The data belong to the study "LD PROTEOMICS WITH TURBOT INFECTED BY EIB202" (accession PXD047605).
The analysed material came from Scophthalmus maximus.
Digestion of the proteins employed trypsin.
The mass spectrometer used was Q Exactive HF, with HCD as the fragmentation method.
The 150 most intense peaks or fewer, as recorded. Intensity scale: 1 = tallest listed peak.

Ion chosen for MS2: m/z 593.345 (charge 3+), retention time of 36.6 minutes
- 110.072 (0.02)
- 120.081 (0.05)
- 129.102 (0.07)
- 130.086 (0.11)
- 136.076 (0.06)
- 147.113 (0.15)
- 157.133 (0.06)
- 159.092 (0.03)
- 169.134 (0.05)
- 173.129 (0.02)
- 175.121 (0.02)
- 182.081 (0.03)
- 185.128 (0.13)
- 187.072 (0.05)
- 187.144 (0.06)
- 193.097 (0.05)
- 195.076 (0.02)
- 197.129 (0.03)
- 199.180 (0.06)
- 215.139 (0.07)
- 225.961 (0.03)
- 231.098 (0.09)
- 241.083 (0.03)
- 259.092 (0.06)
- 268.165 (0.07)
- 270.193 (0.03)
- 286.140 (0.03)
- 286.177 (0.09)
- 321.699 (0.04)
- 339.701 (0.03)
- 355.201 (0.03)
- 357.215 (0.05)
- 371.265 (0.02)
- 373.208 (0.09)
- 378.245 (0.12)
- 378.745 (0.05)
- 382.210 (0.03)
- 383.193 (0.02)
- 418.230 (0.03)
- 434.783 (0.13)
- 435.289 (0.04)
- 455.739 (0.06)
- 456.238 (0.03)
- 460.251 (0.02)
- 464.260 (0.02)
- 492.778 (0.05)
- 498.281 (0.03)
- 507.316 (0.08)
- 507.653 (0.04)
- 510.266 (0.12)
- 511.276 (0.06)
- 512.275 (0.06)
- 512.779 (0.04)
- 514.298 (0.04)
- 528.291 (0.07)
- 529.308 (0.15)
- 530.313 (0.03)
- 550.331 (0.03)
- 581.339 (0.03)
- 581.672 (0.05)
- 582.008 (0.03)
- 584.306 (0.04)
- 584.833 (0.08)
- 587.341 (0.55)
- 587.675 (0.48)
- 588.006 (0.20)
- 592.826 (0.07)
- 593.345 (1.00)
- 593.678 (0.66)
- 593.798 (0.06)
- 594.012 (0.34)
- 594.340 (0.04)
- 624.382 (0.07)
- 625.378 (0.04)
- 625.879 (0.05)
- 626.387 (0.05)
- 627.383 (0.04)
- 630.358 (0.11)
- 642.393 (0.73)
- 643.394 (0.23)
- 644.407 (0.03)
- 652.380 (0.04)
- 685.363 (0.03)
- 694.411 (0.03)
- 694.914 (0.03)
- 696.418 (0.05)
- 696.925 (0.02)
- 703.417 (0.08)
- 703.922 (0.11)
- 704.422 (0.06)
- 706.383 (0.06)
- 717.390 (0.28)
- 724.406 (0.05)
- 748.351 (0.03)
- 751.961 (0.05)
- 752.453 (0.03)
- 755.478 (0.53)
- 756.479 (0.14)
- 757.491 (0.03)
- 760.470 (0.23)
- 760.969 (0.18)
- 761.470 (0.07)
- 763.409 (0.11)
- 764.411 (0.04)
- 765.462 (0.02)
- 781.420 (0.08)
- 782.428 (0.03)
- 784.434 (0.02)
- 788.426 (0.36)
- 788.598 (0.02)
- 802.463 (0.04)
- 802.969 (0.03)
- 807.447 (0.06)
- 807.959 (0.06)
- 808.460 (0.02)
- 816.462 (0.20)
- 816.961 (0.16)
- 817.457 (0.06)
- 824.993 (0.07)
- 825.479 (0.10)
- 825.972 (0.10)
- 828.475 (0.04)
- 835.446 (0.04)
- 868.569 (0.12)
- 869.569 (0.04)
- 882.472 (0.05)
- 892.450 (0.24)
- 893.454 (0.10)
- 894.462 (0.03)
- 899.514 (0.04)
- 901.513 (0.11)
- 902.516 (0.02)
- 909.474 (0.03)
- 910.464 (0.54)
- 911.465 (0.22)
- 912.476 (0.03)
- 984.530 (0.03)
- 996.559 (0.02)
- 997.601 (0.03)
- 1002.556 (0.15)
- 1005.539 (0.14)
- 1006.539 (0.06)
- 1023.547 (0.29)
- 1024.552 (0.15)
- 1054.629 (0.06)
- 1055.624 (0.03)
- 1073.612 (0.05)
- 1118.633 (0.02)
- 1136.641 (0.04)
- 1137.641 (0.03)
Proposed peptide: EELRPVGELILRPEK, 99%
Theoretical neutral mass: 1777.0098 Da | Share of listed intensity explained: 74% | Backbone bonds with an ion: 12 of 14 | Neutral mass: 1777.013 Da
Annotated peaks:
mz,ion
147.11,y1 +K
373.21,y3 +PE
529.31,y4 +R
642.39,y5 +L
321.70,y5^2
755.48,y6 +I
378.25,y6^2
868.57,y7 +L
434.78,y7^2
997.60,y8 +E
1054.63,y9 +G
625.88,y11^2 +PV
703.92,y12^2 +R
760.47,y13^2 +L
507.32,y13^3
824.99,y14^2 +E
550.33,y14^3
259.09,b2 +EE
724.41,b6
781.42,b7 +G
910.46,b8 +E
455.74,b8^2
1023.55,b9 +L
1136.64,b10 +I
703.42,b12^2 +LR
816.46,b14^2 +PE
129.10,y1-H2O
130.09,y1-NH3
355.20,y3-H2O
624.38,y5-H2O
694.91,y12-H2O^2
751.96,y13-NH3^2
241.08,b2-H2O
510.27,b4-H2O
706.38,b6-H2O
763.41,b7-H2O
382.21,b7-H2O^2
892.45,b8-H2O
1005.54,b9-H2O
1118.63,b10-H2O
694.41,b12-H2O^2
807.45,b14-H2O^2
807.96,b14-NH3^2
231.10,a2
882.47,a8
587.34,parent-H2O^3
593.35,parent^3
169.13,internal PV-CO
187.07,internal GE
197.13,internal PV
270.19,internal LR
286.14,internal VGE
383.19,internal PVGE
378.75,y6^2 M+1
435.29,y7^2 M+1
456.24,b8^2 M+1
507.65,y13^3 M+1
530.31,y4 M+1
587.68,parent-H2O^3 M+1
588.01,parent-H2O^3 M+2
593.68,parent^3 M+1
594.01,parent^3 M+2
643.39,y5 M+1
704.42,y12^2 M+1
756.48,y6 M+1
760.97,y13^2 M+1
761.47,y13^2 M+2
764.41,b7-H2O M+1
782.43,b7 M+1
808.46,b14-NH3^2 M+1
816.96,b14^2 M+1
817.46,b14^2 M+2
869.57,y7 M+1
893.45,b8-H2O M+1
894.46,b8-H2O M+2
911.47,b8 M+1
912.48,b8 M+2
1006.54,b9-H2O M+1
1024.55,b9 M+1
1055.62,y9 M+1
1137.64,b10 M+1